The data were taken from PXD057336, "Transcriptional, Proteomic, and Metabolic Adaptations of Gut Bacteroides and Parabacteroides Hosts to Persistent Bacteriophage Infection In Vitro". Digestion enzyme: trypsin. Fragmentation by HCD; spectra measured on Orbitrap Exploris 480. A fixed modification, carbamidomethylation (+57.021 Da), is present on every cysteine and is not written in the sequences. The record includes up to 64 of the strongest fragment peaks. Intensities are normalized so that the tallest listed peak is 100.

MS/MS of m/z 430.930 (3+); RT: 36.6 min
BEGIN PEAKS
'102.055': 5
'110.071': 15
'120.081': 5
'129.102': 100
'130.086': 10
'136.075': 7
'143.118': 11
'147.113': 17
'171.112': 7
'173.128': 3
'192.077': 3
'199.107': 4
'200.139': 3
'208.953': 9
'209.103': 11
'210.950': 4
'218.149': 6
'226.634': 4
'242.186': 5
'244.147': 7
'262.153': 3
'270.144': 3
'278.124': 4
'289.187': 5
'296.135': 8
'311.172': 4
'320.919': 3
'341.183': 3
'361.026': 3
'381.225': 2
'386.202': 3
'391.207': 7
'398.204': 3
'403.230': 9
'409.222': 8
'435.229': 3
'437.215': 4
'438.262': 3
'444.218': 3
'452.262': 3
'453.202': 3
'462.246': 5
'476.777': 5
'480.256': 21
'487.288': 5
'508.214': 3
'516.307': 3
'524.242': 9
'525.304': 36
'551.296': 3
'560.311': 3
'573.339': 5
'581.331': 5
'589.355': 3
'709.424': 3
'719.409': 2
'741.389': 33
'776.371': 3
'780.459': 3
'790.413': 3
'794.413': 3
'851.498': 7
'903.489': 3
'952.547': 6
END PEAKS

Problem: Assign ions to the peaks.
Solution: 147.113 y1, 581.331 y5, 709.424 y6, 780.459 y7, 851.498 y8, 952.547 y9, 476.777 y9 2+, 525.304 y10 2+, 589.355 y11 2+, 242.186 b2, 129.102 y1-H2O, 130.086 y1-NH3, 270.144 internal-PTA, 341.183 internal-PTAA, 136.075 immonium Y

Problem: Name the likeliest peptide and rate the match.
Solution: LKPTAAKGTYIK (very strong, 99%)

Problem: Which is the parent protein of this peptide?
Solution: Large ribosomal subunit protein uL1 (rplA, Q8A466, Bacteroides thetaiotaomicron), residues 199 to 210; it is shared, with other genes numbering 2.

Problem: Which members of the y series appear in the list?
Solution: y1, y5, y6, y7, y8, y9, y10 and y11.

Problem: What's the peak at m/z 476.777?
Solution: The signal at m/z 476.777 is annotated y9 2+: the last 9 residues (TAAKGTYIK), charge 2+.

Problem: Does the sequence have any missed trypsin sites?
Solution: The chain stayed uncut after K7, which makes 1.